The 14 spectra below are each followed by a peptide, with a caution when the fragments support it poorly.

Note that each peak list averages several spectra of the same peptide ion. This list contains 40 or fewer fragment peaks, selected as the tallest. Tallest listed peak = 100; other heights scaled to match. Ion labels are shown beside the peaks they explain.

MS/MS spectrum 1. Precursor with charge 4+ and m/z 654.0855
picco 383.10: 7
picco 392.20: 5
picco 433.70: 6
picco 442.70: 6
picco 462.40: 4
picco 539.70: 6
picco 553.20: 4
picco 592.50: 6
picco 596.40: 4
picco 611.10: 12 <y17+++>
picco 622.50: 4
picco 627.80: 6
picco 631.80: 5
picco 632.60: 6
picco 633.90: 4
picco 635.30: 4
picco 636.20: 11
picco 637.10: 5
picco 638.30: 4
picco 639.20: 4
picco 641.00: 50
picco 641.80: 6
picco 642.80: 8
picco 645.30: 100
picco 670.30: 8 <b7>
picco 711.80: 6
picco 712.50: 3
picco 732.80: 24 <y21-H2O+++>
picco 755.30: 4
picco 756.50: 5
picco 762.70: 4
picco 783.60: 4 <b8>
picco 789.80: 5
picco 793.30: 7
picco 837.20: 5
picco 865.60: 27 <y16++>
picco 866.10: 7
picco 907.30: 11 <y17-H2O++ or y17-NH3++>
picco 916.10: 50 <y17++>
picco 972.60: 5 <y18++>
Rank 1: QTVAGNVLTGSYC(+57.02)ALSNQGALVHPR
Chance of being right: 90%
Runners-up: n/a
Elemental formula: C111H181N35O36S | Theoretical neutral mass: 2612.3129 Da | Intensity explained: 31%

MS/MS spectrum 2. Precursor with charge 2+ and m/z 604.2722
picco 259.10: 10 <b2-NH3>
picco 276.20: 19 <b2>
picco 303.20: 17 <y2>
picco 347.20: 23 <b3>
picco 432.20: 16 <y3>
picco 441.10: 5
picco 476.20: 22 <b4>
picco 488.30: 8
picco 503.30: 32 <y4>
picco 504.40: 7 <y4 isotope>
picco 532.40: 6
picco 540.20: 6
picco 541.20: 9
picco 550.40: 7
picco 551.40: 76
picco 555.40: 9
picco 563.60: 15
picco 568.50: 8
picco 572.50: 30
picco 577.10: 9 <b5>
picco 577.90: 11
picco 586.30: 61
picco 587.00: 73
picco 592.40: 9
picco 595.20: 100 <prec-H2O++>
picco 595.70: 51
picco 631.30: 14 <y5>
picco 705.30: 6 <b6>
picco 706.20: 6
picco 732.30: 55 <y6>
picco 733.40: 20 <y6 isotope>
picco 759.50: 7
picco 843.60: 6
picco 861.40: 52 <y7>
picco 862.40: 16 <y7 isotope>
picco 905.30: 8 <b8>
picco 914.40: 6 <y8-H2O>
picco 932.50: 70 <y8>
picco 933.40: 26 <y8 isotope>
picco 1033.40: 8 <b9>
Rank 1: M(+15.99)QAETQAEQR
Chance of being right: 99%
Runners-up: n/a
Elemental formula: C46H78N16O20S | Theoretical neutral mass: 1206.5299 Da | Intensity explained: 57%

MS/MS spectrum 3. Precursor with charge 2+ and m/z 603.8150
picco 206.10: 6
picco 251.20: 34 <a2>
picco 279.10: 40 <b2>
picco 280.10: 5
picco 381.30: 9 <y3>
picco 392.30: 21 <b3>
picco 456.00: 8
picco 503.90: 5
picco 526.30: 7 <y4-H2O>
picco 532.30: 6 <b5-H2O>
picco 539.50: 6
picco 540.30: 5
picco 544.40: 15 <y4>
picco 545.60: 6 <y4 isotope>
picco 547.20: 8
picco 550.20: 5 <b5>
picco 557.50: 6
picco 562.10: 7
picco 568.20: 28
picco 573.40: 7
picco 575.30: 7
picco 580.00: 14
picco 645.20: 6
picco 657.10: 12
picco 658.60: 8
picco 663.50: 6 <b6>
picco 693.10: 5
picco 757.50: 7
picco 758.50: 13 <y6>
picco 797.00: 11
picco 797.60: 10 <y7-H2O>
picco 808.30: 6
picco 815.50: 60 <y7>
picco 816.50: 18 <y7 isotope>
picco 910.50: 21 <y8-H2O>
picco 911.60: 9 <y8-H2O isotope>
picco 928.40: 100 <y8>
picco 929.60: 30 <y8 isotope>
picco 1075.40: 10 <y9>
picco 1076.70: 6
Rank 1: MFLGTIYSFK
Chance of being right: 50%
Runners-up: MFLGTLYSFK (50%)
Leucine and isoleucine cannot be told apart here.

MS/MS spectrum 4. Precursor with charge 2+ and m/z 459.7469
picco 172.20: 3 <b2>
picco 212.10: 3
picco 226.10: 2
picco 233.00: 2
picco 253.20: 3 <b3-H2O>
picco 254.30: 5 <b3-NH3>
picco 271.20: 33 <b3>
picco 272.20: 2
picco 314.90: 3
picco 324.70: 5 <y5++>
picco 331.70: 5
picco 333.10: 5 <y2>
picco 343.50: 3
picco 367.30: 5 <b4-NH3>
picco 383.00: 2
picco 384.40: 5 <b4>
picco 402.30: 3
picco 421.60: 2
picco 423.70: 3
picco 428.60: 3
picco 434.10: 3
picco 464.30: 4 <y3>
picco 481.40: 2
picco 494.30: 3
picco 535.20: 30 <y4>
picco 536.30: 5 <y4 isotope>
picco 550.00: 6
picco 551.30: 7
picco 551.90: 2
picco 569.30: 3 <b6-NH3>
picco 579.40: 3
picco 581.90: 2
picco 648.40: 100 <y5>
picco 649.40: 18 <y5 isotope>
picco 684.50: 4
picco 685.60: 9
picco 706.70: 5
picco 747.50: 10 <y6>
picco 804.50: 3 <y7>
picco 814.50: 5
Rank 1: NGVLAMWK
Chance of being right: 99%
Runners-up: n/a
Elemental formula: C42H67N11O10S | Theoretical neutral mass: 917.4793 Da | Intensity explained: 74%

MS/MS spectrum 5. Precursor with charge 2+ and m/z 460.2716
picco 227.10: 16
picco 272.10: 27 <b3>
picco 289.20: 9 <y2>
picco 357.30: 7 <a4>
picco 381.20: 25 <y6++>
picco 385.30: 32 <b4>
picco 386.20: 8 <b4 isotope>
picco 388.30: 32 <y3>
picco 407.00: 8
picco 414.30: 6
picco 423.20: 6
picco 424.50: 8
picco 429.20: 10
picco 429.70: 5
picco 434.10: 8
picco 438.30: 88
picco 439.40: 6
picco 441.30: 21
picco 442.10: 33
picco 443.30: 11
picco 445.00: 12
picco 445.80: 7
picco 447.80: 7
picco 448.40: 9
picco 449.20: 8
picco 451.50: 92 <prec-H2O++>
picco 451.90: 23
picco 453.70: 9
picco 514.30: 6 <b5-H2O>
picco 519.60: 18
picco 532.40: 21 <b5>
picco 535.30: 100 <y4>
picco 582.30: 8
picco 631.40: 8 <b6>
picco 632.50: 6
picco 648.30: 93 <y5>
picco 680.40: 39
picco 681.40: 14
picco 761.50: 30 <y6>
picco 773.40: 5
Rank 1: SAIIFVNR
Chance of being right: 99%
Runners-up: n/a
Elemental formula: C42H70N12O11 | Theoretical neutral mass: 918.5287 Da | Intensity explained: 55%

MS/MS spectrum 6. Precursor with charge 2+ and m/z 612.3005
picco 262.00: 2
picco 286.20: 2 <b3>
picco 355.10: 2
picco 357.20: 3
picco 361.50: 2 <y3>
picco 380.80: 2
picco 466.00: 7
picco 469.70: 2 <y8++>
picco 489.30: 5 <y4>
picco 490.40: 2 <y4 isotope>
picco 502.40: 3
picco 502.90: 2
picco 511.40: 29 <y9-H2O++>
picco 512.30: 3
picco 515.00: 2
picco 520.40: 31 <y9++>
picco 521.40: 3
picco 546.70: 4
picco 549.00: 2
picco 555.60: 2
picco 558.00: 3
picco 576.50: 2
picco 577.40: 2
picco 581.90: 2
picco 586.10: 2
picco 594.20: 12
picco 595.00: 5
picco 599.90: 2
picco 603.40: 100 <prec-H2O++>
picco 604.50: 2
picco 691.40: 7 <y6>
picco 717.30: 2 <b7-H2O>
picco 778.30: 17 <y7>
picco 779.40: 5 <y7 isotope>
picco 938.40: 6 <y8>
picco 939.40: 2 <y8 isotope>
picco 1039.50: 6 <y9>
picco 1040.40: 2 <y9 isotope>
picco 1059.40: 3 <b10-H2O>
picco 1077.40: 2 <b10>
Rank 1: LATC(+57.02)SSDQTIK
Chance of being right: 99%
Runners-up: n/a
Elemental formula: C49H86N14O20S | Theoretical neutral mass: 1222.5864 Da | Intensity explained: 77%

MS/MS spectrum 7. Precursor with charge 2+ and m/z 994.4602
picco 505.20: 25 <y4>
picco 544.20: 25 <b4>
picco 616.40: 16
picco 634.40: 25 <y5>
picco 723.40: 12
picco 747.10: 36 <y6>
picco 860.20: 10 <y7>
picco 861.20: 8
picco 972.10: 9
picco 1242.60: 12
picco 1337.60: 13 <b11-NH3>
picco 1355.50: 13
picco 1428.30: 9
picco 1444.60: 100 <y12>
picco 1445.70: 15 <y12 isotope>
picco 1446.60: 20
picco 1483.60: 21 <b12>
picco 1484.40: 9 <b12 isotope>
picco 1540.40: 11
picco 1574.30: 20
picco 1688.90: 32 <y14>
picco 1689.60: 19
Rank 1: LWDEPNEEDLLETEQK
Chance of being right: 90%
Runners-up: n/a
Elemental formula: C86H130N20O34 | Theoretical neutral mass: 1986.9058 Da | Intensity explained: 68%

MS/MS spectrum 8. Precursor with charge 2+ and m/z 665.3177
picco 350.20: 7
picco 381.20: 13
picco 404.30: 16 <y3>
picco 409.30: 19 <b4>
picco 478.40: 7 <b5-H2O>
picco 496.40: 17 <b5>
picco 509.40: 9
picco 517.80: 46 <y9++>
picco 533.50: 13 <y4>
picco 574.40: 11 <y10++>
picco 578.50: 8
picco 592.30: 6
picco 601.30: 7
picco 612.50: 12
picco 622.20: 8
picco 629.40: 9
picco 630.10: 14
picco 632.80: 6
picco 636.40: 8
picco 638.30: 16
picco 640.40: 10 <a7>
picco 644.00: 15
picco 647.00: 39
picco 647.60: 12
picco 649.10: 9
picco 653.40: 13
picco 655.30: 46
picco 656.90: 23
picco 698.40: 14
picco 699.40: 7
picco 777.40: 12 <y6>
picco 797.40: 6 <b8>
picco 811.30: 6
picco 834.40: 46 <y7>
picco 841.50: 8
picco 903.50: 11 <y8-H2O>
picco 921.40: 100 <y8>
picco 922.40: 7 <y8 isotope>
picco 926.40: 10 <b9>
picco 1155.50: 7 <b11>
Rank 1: Q(-17.03)AIISGDEETQR
Chance of being right: 99%
Runners-up: n/a
Elemental formula: C54H88N16O23 | Theoretical neutral mass: 1328.6208 Da | Intensity explained: 52%

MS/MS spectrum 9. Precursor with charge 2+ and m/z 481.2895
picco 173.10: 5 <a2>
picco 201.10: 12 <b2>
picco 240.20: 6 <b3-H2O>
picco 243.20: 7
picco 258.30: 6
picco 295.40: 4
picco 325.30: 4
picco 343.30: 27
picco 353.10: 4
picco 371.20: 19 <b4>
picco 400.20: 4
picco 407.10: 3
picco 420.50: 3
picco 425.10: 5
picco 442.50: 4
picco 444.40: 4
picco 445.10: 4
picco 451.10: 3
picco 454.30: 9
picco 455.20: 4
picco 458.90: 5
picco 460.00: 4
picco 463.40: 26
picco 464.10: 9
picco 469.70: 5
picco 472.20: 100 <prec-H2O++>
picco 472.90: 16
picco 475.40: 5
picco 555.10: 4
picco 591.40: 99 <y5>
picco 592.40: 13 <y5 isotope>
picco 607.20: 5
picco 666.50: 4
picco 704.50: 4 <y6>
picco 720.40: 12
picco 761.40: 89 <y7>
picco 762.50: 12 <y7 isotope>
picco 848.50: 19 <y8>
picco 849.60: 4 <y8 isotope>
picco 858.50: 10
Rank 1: LSGLPSLFK
Chance of being right: 99%
Runners-up: n/a
Elemental formula: C46H76N10O12 | Theoretical neutral mass: 960.5644 Da | Intensity explained: 66%

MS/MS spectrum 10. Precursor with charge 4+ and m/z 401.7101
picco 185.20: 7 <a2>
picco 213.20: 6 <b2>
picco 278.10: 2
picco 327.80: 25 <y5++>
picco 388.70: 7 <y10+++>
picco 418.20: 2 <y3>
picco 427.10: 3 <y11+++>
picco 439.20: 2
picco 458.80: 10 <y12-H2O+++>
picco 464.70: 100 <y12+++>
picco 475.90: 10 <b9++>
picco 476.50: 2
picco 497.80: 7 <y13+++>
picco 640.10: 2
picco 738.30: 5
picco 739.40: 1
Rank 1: LVIDGHSIDVHNER
Chance of being right: 99%
Runners-up: n/a
Elemental formula: C68H110N22O23 | Theoretical neutral mass: 1602.8114 Da | Intensity explained: 92%

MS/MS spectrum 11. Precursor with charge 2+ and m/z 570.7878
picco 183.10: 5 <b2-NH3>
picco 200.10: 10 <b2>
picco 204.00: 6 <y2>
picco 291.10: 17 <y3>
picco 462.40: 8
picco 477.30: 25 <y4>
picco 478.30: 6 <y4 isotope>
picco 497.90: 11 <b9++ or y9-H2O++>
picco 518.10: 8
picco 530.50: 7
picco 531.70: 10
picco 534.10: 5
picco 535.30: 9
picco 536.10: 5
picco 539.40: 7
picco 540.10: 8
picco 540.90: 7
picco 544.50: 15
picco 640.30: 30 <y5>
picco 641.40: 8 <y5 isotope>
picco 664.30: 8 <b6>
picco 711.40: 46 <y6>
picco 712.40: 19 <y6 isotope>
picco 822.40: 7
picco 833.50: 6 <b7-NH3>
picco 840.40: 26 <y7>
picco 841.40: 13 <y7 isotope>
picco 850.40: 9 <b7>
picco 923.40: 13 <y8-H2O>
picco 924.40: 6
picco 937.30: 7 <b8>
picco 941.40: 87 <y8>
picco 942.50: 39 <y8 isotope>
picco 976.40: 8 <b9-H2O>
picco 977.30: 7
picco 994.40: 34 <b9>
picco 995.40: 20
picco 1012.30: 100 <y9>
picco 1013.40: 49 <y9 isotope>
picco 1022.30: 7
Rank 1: KATEAYWSGK
Chance of being right: 99%
Runners-up: n/a
Elemental formula: C52H77N13O16 | Theoretical neutral mass: 1139.5611 Da | Intensity explained: 81%

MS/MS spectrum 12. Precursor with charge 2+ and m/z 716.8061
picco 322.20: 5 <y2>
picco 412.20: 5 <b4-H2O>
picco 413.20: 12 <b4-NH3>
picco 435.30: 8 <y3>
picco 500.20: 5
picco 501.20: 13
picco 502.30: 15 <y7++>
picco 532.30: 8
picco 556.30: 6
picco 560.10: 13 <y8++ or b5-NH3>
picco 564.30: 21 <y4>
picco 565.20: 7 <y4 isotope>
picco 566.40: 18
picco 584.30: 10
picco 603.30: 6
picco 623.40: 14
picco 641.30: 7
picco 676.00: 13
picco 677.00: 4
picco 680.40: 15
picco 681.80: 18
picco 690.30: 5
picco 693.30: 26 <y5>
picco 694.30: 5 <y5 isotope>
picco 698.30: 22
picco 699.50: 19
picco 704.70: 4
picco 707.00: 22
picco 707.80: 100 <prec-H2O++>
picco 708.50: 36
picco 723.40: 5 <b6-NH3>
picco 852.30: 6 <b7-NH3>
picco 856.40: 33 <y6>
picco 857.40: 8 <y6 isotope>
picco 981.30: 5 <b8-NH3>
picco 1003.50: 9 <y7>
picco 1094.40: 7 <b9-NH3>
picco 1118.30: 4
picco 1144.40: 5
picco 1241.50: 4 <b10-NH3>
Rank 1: QGEDFYEEIM(+15.99)R
Chance of being right: 99%
Runners-up: n/a
Elemental formula: C61H89N15O23S | Theoretical neutral mass: 1431.5976 Da | Intensity explained: 54%

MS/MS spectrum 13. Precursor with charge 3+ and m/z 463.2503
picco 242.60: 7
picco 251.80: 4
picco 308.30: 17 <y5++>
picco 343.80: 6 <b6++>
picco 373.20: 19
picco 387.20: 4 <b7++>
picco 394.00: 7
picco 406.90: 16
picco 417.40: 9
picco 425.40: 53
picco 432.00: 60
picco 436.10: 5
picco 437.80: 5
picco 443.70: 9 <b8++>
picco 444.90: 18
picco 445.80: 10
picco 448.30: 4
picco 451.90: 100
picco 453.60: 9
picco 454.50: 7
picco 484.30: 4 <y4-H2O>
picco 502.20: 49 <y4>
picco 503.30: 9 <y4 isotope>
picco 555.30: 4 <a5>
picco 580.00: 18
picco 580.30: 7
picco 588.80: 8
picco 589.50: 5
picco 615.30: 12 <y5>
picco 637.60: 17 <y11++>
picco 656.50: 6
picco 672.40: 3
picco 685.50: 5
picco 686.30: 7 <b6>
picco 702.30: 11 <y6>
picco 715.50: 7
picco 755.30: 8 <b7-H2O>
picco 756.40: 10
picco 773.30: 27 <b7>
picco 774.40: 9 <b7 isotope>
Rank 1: LVEQLCSLQAQR
Chance of being right: 90%
Runners-up: n/a
Elemental formula: C58H102N18O19S | Theoretical neutral mass: 1386.7289 Da | Intensity explained: 33%

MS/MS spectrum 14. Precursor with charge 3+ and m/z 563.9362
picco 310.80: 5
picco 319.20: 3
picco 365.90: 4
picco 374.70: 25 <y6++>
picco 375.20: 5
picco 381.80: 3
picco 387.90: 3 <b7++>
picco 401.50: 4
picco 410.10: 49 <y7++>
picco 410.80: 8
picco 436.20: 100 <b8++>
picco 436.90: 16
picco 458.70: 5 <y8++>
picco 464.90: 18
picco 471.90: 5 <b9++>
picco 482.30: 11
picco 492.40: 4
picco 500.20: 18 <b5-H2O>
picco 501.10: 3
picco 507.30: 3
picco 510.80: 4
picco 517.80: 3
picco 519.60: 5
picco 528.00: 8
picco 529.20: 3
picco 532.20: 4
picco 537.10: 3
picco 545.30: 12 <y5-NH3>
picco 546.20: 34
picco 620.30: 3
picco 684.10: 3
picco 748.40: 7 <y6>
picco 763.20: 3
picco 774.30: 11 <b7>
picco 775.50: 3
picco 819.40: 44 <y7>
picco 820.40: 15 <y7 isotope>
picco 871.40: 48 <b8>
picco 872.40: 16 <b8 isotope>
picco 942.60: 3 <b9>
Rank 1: QSSQSQQPAWNVSSR
Chance of being right: 90%
Runners-up: n/a
Elemental formula: C69H108N24O26 | Theoretical neutral mass: 1688.7867 Da | Intensity explained: 69%

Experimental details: organism=Schizosaccharomyces pombe. MS/MS fragmentation: CID. Low-resolution MS/MS; allow 0.5 m/z on fragment masses.